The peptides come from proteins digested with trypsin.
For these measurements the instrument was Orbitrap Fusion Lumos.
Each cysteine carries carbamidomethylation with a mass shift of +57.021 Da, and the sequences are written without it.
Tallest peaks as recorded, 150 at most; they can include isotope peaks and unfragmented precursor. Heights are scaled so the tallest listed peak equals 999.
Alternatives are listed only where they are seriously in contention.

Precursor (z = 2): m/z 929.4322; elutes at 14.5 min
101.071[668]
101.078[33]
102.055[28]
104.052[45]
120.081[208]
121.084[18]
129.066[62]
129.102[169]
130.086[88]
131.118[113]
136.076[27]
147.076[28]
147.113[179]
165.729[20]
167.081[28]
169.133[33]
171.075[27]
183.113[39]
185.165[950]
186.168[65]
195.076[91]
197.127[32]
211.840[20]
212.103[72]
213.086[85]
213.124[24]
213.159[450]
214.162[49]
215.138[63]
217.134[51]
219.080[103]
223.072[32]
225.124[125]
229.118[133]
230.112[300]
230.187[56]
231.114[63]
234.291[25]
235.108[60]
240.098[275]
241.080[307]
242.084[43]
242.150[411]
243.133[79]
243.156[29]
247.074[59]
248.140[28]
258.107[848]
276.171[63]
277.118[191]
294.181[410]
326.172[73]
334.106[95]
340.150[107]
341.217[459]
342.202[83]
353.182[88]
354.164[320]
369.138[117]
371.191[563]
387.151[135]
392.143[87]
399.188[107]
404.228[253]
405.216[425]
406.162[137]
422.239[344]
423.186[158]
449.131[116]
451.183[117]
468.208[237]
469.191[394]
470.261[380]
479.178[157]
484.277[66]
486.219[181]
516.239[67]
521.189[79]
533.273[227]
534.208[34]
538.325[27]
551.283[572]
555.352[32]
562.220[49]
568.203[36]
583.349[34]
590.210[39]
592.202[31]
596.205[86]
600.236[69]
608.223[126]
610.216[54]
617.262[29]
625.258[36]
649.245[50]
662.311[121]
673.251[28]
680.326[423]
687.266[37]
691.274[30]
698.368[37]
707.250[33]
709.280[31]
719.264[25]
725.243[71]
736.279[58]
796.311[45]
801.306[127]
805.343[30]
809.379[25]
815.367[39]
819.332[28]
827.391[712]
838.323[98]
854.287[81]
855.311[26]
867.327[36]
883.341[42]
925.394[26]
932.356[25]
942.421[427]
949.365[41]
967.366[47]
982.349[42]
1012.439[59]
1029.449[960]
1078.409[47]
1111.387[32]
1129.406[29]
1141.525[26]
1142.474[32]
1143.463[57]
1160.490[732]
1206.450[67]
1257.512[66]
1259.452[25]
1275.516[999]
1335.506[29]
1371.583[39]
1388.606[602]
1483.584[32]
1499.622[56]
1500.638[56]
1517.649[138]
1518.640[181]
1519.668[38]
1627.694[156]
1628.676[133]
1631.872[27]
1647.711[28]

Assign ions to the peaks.
101.071 Imm-Q
102.055 Imm-E
104.052 Imm-M
120.081 Imm-F
121.084 Imm-F isotope
129.102 y1-H2O
130.086 y1-NH3
147.113 y1
185.165 a2
186.168 a2 isotope
213.159 b2
214.162 b2 isotope
215.138 internal EL-CO
219.080 internal MS
225.124 internal EL-H2O
229.118 internal LD
230.112 internal QE-CO
231.114 internal QE-CO isotope
240.098 internal QE-H2O
242.150 internal LQ
243.133 internal EL
247.074 internal DM
258.107 internal QE
276.171 y2-H2O
277.118 internal FE
294.181 y2
334.106 internal DMS
341.217 b3
353.182 internal LQE-H2O
369.138 internal EEQ-H2O
371.191 internal LQE
387.151 internal EEQ
392.143 internal DFE
404.228 y3-H2O
405.216 y3-NH3
406.162 internal FEE
422.239 y3
449.131 internal DMSD
470.261 b4
479.178 internal SDFE
484.277 internal LQEL
486.219 internal QELD
521.189 internal DFEE
533.273 y4-H2O
551.283 y4
555.352 a5
583.349 b5
662.311 y5-H2O
680.326 y5
698.368 b6
809.379 y6-H2O
827.391 y6
925.394 y7-NH3
942.421 y7
1029.449 y8
1142.474 y9-H2O
1143.463 y9-NH3
1160.490 y9
1257.512 y10-H2O
1275.516 y10
1371.583 y11-NH3
1388.606 y11
1499.622 y12-H2O
1500.638 y12-H2O isotope
1517.649 y12
1518.640 y12 isotope
1627.694 y13-H2O
1628.676 y13-NH3

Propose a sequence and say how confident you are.
VLQELDMSDFEEQFK
Confidence: very strong

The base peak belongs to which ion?
At m/z 1275.516 the ion is y10, which denotes the last 10 residues (DMSDFEEQFK), charge 1+.